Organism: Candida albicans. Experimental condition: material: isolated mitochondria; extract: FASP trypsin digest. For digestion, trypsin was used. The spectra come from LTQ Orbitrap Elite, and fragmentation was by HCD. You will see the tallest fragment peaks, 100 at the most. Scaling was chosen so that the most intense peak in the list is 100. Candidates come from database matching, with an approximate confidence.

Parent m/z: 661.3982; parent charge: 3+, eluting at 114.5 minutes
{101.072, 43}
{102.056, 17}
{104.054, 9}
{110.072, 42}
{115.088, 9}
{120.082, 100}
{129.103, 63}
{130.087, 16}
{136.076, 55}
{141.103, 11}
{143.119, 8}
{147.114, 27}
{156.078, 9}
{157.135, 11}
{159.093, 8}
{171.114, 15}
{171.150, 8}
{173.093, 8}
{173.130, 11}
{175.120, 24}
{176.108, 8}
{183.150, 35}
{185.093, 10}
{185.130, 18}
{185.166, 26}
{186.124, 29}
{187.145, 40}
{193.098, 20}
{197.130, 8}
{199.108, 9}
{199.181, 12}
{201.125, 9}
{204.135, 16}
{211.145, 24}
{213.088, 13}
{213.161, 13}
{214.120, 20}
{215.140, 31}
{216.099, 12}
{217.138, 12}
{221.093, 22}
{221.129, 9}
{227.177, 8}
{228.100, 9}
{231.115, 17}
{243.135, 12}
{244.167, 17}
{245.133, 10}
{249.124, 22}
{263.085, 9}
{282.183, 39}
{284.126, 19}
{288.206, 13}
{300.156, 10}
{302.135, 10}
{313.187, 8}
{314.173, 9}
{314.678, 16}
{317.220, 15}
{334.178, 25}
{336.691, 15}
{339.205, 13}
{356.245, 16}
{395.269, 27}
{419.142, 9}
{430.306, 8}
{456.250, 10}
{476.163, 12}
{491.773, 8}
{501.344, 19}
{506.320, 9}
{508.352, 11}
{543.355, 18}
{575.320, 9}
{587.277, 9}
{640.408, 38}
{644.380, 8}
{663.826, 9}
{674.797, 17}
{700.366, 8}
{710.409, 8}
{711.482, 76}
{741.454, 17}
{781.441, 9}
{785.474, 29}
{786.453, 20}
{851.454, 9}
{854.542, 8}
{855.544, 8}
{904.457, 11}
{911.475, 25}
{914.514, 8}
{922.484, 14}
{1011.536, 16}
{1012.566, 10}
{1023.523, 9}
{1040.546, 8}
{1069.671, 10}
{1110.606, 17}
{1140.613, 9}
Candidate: FTKPTPIQSASIPIALLGK (prob. 99%)
Mods: none
Chemical formula: C93H156N22O25
Calculated mass: 1981.1612 Da
Mass error: +5.8 ppm
Backbone bonds with an ion: 10 of 18
Source protein: ATP-dependent RNA helicase DRS1 (DRS1, Q5ACK7)
Position in protein: 150-168
Order not fixed by the main ion series: F1-T2, K3-T5, I7-Q8, S9-I12, P13-I14
What each peak is: 147.114 y1, 204.135 y2, 317.220 y3, 430.306 y4, 501.344 y5, 711.482 y7, 356.245 y7++, 1069.671 y11, 249.124 b2, 575.320 b5, 336.691 b6++, 129.103 y1-H2O, 130.087 y1-NH3, 186.124 y2-H2O, 231.115 b2-H2O, 491.773 b9-H2O++, 1140.613 b11-H2O, 221.129 a2, 282.183 PIA internal, 339.205 PIQ internal, 395.269 IPIA internal, 508.352 PIALL internal, 101.072 immonium Q, 120.082 immonium F
Probable second peptide in the scan: GYLMLTPPSIVK (2+, m/z 659.88): 221.093 b2, 334.178 b3, 543.355 y5, 640.408 y6, 741.454 y7, 854.542 y8